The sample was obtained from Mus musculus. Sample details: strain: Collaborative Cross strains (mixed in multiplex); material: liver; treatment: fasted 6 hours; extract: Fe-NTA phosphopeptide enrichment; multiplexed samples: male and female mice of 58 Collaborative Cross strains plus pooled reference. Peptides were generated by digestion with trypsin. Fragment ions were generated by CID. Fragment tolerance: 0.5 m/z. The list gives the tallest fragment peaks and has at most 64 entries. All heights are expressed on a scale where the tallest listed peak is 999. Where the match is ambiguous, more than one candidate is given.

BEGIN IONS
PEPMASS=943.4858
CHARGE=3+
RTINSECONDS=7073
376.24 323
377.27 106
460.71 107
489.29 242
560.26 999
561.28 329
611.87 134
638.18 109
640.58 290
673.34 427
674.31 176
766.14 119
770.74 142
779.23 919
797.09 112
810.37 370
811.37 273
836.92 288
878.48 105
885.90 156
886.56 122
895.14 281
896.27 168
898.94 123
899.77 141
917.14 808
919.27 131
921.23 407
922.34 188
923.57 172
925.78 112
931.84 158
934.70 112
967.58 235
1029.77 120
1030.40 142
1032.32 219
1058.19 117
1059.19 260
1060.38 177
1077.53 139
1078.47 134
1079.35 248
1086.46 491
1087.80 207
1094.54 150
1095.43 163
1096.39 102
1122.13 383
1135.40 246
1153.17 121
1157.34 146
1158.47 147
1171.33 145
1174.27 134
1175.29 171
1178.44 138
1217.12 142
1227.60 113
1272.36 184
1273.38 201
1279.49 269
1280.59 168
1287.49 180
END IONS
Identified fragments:
y1 +K(tmt) 376.24
y2 +L 489.29
y3 +A 560.26
y4 +I 673.34
y5 +H 810.37
y8 +GVQ 1094.54
y10²⁺ +GA 611.87
y11 +G 1279.49
y11²⁺ 640.58
y13²⁺ +YN 779.23
y15²⁺ +VD 885.90
y16²⁺ +Y 967.58
b3 +(tmt)-S(ph)QI 638.18
b4 +Q 766.14
b5 +E 895.14
b6 +Y 1058.19
b7 +V 1157.34
b8 +D 1272.36
y8-NH3 1077.53
b18-H3PO4²⁺ 1086.46
y1 M+1 377.27
y3 M+1 561.28
y4 M+1 674.31
y11 M+1 1280.59
Proposed peptide: (tmt)-S(ph)QIQEYVDYNGGAGVQHIALK(tmt) 99%
PTMs: a TMT 6/10/11-plex tag on the N-terminus, phosphorylation on S1 and a TMT 6/10/11-plex tag on K21 | Molecular formula: C117[13C]8H197N30[15N]2O40P | Calculated mass: 2827.4312 Da | Matched intensity: 48% | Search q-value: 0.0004 | Protein match: 4-hydroxyphenylpyruvate dioxygenase (Hpd, P49429) | Protein positions: 250-270 | Organism: Mus musculus | Observed mass: 2827.436 Da | Residues whose order the peaks leave open: S1-I3, Y9-N10, G12-A13, G14-Q16